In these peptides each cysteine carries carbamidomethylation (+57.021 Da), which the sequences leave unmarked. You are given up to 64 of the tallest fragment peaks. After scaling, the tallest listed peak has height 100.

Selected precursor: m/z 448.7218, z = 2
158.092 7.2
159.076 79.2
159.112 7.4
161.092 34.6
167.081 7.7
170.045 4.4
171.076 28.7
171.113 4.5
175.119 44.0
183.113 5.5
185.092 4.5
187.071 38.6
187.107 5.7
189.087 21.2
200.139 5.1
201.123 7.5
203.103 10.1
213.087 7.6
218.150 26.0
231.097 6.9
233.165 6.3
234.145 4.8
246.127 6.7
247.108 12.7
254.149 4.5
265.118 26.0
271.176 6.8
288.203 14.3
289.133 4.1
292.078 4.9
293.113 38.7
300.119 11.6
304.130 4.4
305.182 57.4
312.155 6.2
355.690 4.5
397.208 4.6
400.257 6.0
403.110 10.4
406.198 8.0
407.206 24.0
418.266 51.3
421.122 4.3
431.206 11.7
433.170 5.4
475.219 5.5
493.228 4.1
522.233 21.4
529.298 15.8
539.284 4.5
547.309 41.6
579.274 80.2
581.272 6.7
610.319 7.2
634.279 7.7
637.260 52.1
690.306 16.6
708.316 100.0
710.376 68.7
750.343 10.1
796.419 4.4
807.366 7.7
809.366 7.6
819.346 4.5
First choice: GEYELSAK
Certainty: 99%
Modified residues: none | Molecular formula: C39H61N9O15 | Intensity explained: 36% | Bonds covered: 5 of 7 | Source protein: Outer membrane protein assembly factor BamD (bamD, Q5LU52) | Position in protein: 50-57 | Organism: Ruegeria pomeroyi | Precursor neutral mass: 895.429 Da | Residues the ladder does not order: G1-E2, A7-K8
Fragment matches: y2 = 218.150, y3 = 305.182, y4 = 418.266, y5 = 547.309, y6 = 710.376, y6^2+ = 355.690, b2 = 187.071, y2-H2O = 200.139, y2-NH3 = 201.123, y4-H2O = 400.257, y5-H2O = 529.298, a2 = 159.076, int(YEL) = 406.198, int(YELS) = 493.228
Likely also present: SGLDDTMR, charge 2, m/z 447.70; its peaks: y1 = 175.119, y3 = 407.206, y4 = 522.233, y5 = 637.260, y6 = 750.343, y7 = 807.366

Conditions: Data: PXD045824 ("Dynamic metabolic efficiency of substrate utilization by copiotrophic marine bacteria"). Species in the dataset: Alteromonas macleodii and Ruegeria pomeroyi DSS-3. The sample: strain: DSS-3; material: cells; medium: acetate. The digestion used trypsin. Note that the instrument was Orbitrap Fusion.